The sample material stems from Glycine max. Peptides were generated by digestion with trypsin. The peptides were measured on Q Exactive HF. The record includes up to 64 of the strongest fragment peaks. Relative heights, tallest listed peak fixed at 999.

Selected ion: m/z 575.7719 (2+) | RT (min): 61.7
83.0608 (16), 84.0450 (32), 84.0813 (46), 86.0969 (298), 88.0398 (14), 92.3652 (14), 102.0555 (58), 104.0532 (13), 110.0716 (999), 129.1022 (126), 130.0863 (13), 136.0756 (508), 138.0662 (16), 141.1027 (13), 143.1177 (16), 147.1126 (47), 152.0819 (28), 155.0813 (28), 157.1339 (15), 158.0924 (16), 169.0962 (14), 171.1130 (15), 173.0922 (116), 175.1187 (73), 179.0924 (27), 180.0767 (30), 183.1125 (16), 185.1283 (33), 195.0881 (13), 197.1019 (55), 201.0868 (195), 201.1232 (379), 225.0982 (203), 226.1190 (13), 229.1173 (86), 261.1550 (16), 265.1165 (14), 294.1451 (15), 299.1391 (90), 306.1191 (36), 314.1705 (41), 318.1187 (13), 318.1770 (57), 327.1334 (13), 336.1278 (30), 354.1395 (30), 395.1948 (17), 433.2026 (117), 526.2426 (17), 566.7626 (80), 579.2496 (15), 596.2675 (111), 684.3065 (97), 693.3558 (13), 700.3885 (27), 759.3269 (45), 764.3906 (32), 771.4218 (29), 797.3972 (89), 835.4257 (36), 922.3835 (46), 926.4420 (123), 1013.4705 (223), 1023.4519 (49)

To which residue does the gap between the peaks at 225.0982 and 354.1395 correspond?
Subtraction gives 129.0413, which matches the residue mass of glutamate (E) (129.0426).

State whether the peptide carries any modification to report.
Negative.

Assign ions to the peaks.
y1+ +R = 175.12; y4+ +YMG = 526.24; y6+ +SA = 684.31; y7+ +L = 797.40; y8+ +E = 926.44; y9+ +S = 1013.47; b2+ +HS = 225.10; b3+ +E = 354.14; y1-NH3+ = 158.09; b3-H2O+ = 336.13; a2+ = 197.10; parent-H2O++ = 566.76; int LS-H2O = 183.11; int LS = 201.12; imm(E-H2O) = 84.05; imm(L/I) = 86.10; imm(E) = 102.06; imm(M) = 104.05; imm(H) = 110.07; imm(Y) = 136.08

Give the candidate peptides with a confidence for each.
  HSELSAYMGR - confident, 99%
Probable second peptide in the scan: AEIAAALNTM(ox)K [z=2] - y1+ = 147.11; b2+ = 201.09; y2+ = 294.15; b3+ = 314.17; y3+ = 395.19; y6+ = 693.36; y7+ = 764.39